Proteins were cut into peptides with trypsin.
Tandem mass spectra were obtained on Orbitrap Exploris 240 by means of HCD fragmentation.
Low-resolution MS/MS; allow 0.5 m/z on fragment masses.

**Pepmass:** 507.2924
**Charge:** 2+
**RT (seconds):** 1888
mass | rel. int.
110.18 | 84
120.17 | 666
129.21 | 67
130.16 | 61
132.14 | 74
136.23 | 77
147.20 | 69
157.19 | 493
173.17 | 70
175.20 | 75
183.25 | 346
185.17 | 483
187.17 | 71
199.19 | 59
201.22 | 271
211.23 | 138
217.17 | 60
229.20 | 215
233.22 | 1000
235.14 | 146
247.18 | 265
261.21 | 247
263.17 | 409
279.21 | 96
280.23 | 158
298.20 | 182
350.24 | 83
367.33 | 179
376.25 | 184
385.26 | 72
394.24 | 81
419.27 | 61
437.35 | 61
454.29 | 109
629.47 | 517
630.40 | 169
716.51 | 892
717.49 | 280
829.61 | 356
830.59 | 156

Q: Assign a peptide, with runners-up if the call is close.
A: SPISPIRPF
Chance of being right: 0.99

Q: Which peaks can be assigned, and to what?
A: Imm-F = 120.17; a2 = 157.19; b2 = 185.17; y2 = 263.17; b3-H2O = 280.23; b3 = 298.20; b4-H2O or b7-H2O++ = 367.33; b4 = 385.26; y3 = 419.27; a5 = 454.29; y5 = 629.47; y5 isotope = 630.40; y6 = 716.51; y6 isotope = 717.49; y7 = 829.61

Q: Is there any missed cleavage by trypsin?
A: No site was missed.